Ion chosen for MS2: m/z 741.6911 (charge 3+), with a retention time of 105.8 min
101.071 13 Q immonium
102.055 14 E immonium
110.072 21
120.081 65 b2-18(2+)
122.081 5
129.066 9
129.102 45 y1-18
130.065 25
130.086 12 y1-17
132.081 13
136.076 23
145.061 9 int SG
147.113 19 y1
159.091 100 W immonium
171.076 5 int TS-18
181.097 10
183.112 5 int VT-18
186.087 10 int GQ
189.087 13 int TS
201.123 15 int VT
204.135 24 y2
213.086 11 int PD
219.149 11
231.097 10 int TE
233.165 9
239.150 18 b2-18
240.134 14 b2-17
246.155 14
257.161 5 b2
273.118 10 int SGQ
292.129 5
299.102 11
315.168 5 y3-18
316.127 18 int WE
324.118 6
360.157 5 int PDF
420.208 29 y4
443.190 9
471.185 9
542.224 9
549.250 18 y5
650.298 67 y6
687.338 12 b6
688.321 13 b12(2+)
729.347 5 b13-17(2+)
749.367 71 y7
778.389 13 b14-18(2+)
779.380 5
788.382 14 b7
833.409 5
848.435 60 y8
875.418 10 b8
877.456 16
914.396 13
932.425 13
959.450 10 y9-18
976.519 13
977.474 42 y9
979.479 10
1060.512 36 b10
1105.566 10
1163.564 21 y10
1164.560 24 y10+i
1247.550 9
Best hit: KQPDFATSGQWEVVTESEGK
Confidence: 99%
Mods: none; Formula: C97H147N25O35; Theoretical neutral mass: 2222.0491 Da; Error: +1.0 ppm; Bonds covered: 13 of 19; Source protein: Flavin-containing monooxygenase 5 (FMO5, P49326); Protein positions: 116-135; Species: Homo sapiens; Precursor neutral mass: 2222.051 Da

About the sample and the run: This one is from Homo sapiens. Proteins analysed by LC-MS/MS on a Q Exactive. Conditions of this sample: method: Q Exactive, LC-MS/MS. The proteins underwent trypsin digestion. The spectra were recorded with HCD fragmentation.